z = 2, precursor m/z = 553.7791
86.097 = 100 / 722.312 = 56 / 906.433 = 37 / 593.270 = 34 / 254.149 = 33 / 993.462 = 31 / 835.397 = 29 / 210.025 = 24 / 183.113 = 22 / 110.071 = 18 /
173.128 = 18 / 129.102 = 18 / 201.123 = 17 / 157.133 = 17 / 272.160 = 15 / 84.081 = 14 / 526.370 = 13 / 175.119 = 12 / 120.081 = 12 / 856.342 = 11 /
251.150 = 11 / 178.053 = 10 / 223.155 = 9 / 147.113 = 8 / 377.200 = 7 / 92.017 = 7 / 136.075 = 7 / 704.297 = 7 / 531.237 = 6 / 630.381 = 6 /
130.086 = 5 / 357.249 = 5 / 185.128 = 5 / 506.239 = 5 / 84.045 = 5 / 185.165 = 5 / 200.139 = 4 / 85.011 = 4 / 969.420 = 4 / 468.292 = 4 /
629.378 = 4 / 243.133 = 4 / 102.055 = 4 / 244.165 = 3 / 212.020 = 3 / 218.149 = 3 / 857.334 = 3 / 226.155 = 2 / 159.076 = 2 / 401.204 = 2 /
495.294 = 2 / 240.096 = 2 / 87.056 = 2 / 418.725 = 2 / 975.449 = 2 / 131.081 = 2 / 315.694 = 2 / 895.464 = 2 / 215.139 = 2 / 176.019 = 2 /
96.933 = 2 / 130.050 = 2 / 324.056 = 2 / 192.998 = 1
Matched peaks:
y1 +R 175.119
y3 +MA 377.200
y4 +E 506.239
y5 +S 593.270
y6 +E 722.312
y7 +I 835.397
y8 +A 906.433
y9 +S 993.462
b2 +IS 201.123
b3 +A 272.160
y6-H2O 704.297
y9-H2O 975.449
b2-H2O 183.113
b3-H2O 254.149
a2 173.128
a3 244.165
int(SA-CO) 131.081
int(AI-CO) 157.133
int(SA) 159.076
int(AI) 185.128
int(IE-CO) 215.139
int(IE) 243.133
int(SAIE) 401.204
E-H2O immonium 84.045
L/I immonium 86.097
E immonium 102.055
Best match: ISAIESEMAR (very high)
PTMs: none; Molecular formula: C45H79N13O17S; Theoretical neutral mass: 1105.5438 Da; Explained intensity: 66%; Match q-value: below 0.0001; Protein: Guanylate binding protein 128up (128up, P32234); Taxon: Drosophila melanogaster

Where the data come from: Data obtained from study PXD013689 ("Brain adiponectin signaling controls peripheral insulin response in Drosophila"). Biological source: Drosophila melanogaster. Recorded for this sample: material: whole larvae lysate; extract: anti-Myc immunoprecipitation. The digestion used trypsin. Instrument of acquisition: Q Exactive.